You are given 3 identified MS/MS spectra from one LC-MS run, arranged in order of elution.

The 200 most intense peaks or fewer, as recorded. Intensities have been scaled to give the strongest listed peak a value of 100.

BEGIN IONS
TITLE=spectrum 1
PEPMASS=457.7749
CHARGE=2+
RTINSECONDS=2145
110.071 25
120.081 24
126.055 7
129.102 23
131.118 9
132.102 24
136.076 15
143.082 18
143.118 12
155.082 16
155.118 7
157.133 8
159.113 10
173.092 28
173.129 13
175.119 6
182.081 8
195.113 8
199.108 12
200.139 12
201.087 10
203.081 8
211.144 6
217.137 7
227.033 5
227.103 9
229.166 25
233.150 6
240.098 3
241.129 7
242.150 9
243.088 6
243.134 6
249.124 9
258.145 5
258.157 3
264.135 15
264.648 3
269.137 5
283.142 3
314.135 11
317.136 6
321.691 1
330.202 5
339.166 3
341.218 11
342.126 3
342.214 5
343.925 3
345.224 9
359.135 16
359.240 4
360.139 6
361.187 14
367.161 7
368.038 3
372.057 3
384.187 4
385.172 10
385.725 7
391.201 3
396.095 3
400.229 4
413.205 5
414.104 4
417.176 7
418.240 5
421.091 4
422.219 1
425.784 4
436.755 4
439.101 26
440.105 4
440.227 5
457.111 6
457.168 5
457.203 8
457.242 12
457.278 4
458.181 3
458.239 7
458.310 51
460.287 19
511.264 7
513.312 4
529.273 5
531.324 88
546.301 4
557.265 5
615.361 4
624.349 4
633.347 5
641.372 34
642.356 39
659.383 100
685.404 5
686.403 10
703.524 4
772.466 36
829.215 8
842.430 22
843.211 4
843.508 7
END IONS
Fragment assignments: y1 at 132.102, y3 at 359.240, y4 at 460.287, y5 at 531.324, y6 at 659.383, y7 at 772.466, y8 at 843.508, b2 at 143.082, y3-NH3 at 342.214, y5-H2O at 513.312, y6-H2O at 641.372, y6-NH3 at 642.356, int. ATRA at 400.229
First choice: AALQATRAL (confidence 99%)
Formula: C39H71N13O12
Matched intensity: 33%
Backbone bonds with an ion: 7 of 8
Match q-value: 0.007
Neutral mass: 913.535 Da

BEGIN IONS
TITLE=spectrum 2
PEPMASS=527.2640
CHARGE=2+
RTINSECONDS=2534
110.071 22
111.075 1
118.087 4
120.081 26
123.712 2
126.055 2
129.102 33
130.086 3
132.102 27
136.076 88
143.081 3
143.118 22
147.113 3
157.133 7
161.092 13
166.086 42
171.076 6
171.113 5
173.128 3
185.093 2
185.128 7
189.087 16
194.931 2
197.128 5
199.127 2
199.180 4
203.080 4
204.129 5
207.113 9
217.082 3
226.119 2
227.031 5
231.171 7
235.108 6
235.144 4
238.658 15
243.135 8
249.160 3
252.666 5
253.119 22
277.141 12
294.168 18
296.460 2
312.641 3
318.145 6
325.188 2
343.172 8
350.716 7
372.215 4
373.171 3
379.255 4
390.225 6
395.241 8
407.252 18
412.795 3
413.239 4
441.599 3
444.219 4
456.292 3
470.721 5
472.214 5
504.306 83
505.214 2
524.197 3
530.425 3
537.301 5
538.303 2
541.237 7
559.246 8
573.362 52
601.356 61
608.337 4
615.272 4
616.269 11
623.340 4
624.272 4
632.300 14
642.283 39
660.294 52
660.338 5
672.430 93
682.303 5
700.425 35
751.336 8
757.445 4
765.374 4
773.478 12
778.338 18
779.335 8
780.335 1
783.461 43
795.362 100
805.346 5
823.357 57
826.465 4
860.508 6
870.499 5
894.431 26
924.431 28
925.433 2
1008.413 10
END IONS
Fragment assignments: y1 at 132.102, y2 at 231.171, b3 at 343.172, b4 at 472.214, b5 at 559.246, b6 at 660.294, b7 at 823.357, b5-H2O at 541.237, b6-H2O at 642.283, b7-H2O at 805.346, a4 at 444.219, a6 at 632.300, a7 at 795.362, Imm-Y at 136.076
First choice: RADESTYVL (confidence 95%)
Formula: C45H72N12O17
Matched intensity: 30%
Backbone bonds with an ion: 6 of 8
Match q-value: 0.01
Neutral mass: 1052.513 Da
Probably mixed in: HRLPPVTSF/2 at m/z 527.30, with y1 at 166.086, y2 at 253.119, b2 at 294.168, b3 at 407.252, b4 at 504.306, b5 at 601.356, b6 at 700.425

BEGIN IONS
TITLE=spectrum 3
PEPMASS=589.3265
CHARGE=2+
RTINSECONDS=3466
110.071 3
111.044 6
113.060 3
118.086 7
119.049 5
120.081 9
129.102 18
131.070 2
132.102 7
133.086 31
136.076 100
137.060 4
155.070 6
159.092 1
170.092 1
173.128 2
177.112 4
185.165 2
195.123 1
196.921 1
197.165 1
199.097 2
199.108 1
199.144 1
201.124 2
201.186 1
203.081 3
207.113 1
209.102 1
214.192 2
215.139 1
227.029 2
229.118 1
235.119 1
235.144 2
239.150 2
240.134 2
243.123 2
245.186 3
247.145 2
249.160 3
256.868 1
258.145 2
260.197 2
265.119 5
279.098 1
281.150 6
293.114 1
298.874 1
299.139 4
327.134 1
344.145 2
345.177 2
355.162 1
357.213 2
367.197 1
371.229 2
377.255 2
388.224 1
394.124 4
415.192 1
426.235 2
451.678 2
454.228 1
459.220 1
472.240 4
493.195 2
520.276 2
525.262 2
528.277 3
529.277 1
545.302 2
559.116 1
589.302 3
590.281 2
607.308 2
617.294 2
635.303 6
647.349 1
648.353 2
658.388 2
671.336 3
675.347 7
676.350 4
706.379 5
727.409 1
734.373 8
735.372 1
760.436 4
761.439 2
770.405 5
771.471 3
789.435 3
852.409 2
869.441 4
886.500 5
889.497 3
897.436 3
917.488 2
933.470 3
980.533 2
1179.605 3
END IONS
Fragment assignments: y1 at 132.102, y2 at 245.186, b2 at 258.145, b3 at 371.229, b6 at 671.336, b7 at 770.405, b8 at 933.470, b2-H2O at 240.134, Imm-Y at 136.076
First choice: KEIENGVYLI (confidence 85%)
Formula: C54H88N12O17
Matched intensity: 31%
Backbone bonds with an ion: 6 of 9
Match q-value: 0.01
Neutral mass: 1176.638 Da
Probably mixed in: KLDDYVYYV/2 at m/z 589.29, with y1 at 118.086, y2 at 281.150, b3 at 357.213, b4 at 472.240, b5 at 635.303, b6 at 734.373, b7 at 897.436

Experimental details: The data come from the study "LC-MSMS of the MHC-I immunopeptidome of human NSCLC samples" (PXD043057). organism=Homo sapiens. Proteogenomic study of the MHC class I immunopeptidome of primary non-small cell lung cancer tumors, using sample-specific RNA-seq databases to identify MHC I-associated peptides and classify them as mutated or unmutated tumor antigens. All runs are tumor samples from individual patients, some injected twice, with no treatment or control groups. The sample: material: lung tumor tissue; clinical group: non-small cell lung carcinoma; extract: MHC class I immunoprecipitation (W6/32), eluted peptides. Enzyme field: none; sample not digested. Mass spectrometer: orbitrap.